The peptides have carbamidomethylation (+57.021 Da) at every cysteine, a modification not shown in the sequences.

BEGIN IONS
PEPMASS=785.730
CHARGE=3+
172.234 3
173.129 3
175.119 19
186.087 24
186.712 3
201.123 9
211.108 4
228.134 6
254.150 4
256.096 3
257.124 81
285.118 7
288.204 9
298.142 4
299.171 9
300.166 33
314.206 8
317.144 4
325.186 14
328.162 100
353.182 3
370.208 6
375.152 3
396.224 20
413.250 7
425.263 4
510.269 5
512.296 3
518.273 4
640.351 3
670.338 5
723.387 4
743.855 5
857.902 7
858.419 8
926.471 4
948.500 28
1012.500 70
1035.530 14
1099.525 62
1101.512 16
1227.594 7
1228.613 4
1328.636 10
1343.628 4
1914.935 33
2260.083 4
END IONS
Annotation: y1 (175.12) | y2 (288.20) | y3 (425.26) | y4 (512.30) | y5 (640.35) | y8 (1012.50) | y9 (1099.53) | y10 (1227.59) | y11 (1328.64) | y13^2+ (743.86) | y15^2+ (857.90) | y17 (1914.94) | b3 (257.12) | b4 (328.16) | y6-64 (723.39) | y8-64 (948.50) | y9-64 (1035.53) | b6-18 (510.27) | a4 (300.17) | internal IS-28 (173.13) | internal AN (186.09) | internal IS (201.12) | internal NAI (299.17) | internal ISL (314.21) | internal TQS (317.14) | internal ANAI (370.21) | internal DSAT (375.15)
Proposed sequence: AANAISLLDSATQSPQM[Oxidation]QSHIR (98%)
Explained intensity: 82% | Bonds covered: 14 of 21 | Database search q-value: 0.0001 | Source protein: UPF0147 protein NVIE_006610 (NVIE_006610, A0A060HMR4) | Organism: Nitrososphaera viennensis | Measured neutral mass: 2354.168 Da | Order not fixed by the main ion series: A1-N3, S6-L7, L8-D9, S10-A11, P15-M17

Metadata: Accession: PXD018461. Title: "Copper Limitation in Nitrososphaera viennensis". Sample organism: Nitrososphaera viennensis EN76. Recorded for this sample: strain: EN76; material: cells; treatment: copper limitation (TETA chelator); time: 13 days; extract: TRIzol protein extract. Digestion: trypsin. Acquisition was done on Q Exactive Plus. The peak lists were processed by MaxQuant, which moves fragments of known charge to their 1+ m/z.